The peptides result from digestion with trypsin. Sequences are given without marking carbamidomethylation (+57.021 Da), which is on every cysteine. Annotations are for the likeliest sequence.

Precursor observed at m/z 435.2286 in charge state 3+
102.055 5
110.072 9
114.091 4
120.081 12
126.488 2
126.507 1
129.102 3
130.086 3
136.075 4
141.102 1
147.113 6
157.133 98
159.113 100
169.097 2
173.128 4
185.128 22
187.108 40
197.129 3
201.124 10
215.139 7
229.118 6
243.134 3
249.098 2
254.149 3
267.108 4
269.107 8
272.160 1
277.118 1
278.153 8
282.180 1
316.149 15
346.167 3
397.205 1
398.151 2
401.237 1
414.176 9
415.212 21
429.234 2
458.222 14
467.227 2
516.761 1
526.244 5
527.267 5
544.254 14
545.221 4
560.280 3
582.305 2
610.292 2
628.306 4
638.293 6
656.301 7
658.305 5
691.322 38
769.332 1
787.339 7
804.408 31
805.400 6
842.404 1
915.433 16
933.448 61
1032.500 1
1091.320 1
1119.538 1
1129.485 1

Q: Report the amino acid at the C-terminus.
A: Lysine, i.e. K.

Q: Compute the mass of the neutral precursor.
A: Neutral mass: 1302.664 Da; formula: (m/z − 1.00728) × 3.

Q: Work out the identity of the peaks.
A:
147.113,y1 +K
278.153,y2 +M
415.212,y3 +H
544.254,y4 +E
691.322,y5 +F
346.167,y5^2
804.408,y6 +L
933.448,y7 +E
467.227,y7^2
516.761,y8^2 +V
1119.538,y9 +S
560.280,y9^2
185.128,b2 +AL
272.160,b3 +S
129.102,y1-H2O
130.086,y1-NH3
526.244,y4-H2O
915.433,y7-H2O
458.222,y7-H2O^2
254.149,b3-H2O
157.133,a2
159.113,int(SV-CO)
169.097,int(SV-H2O)
173.128,int(LS-CO)
187.108,int(SV)
201.124,int(LS)
215.139,int(EL-CO)
229.118,int(VE)
243.134,int(EL)
249.098,int(EH-H2O)
267.108,int(EH)
269.107,int(HM)
277.118,int(FE)
316.149,int(SVE)
398.151,int(EHM)
414.176,int(FEH)
429.234,int(LSVE)
545.221,int(FEHM)
102.055,E immonium
110.072,H immonium
120.081,F immonium

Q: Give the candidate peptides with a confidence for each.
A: ALSVELFEHMK, almost certain, 99%

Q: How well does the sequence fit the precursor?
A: The theoretical m/z is 435.2287, which gives an error of -0.2 ppm.

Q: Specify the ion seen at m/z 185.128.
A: At m/z 185.128: b2, corresponding to the first 2 residues (AL), charge 1+.

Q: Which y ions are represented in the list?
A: y1, y2, y3, y4, y5, y6, y7, y8 and y9.